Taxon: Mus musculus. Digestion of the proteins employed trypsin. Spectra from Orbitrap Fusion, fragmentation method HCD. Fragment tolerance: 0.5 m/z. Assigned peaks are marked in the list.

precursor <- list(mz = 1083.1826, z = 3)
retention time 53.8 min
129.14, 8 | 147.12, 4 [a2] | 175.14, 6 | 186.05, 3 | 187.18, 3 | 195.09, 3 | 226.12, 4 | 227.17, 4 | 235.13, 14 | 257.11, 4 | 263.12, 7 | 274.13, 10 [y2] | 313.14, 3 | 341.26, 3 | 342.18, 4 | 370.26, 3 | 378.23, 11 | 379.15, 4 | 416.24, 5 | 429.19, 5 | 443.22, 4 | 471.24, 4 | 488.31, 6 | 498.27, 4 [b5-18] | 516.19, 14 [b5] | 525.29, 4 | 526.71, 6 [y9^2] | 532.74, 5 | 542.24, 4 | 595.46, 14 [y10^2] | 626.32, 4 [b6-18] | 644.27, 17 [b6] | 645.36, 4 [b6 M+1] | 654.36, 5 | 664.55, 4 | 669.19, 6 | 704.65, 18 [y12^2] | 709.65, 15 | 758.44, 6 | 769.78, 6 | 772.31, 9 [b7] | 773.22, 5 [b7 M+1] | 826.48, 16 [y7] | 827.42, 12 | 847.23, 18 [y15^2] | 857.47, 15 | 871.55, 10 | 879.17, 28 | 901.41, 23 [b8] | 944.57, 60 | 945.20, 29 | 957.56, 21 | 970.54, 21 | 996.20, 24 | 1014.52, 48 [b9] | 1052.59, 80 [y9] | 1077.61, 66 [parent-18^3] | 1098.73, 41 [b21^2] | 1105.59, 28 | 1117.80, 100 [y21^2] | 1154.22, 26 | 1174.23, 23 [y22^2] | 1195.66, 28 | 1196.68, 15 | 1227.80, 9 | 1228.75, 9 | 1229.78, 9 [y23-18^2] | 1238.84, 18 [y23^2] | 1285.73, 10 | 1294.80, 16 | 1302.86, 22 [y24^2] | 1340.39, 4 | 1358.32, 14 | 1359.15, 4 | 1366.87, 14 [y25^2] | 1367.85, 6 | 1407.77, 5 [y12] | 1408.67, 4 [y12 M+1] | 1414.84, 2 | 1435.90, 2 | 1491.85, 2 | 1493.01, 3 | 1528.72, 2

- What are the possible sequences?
  SSGFHQQELPNTGGDAVDAFHPEPVVQEVR (99%)